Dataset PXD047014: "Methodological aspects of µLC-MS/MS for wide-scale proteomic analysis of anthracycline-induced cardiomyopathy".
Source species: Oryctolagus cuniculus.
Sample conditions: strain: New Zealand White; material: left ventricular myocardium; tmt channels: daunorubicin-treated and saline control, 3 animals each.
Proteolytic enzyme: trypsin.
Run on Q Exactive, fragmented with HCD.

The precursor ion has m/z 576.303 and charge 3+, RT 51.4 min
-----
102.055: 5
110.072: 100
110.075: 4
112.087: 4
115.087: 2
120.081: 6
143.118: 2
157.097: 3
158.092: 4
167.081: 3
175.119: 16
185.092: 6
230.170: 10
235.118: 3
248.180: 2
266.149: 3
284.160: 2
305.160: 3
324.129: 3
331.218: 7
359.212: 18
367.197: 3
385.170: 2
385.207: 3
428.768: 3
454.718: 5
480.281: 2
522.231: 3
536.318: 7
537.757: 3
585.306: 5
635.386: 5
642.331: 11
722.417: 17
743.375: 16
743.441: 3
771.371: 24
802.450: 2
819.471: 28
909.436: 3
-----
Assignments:
102.055  immonium E
110.072  immonium H
112.087  immonium R-NH3
120.081  immonium F
157.097  PS-CO internal
158.092  y1-NH3
167.081  PS-H2O internal
175.119  y1
185.092  PS internal
230.170  intact tag
235.118  HP internal
266.149  PSV-H2O internal
284.160  PSV internal
305.160  y2-NH3
324.129  GEH internal
331.218  a1
359.212  b1
385.207  PSVT internal
454.718  b6++
536.318  y4
537.757  b8-H2O++
585.306  b3
635.386  y5
642.331  b4
722.417  y6
743.375  a5
771.371  b5
802.450  y7-NH3
819.471  y7
Assignment: (tmt)-EPEGEHPSVTLFR 0.99
PTMs: a TMT 6/10/11-plex tag on the N-terminus
Molecular formula: C74[13C]4H120N19[15N]O24
Share of listed intensity explained: 92%
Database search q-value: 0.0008
From protein: N-acyl-aliphatic-L-amino acid amidohydrolase (ACY1, A0A5F9DJR5)
Protein positions: 5-17
Taxon: Oryctolagus cuniculus
Stretches of unproven order: P2-E3, T10-F12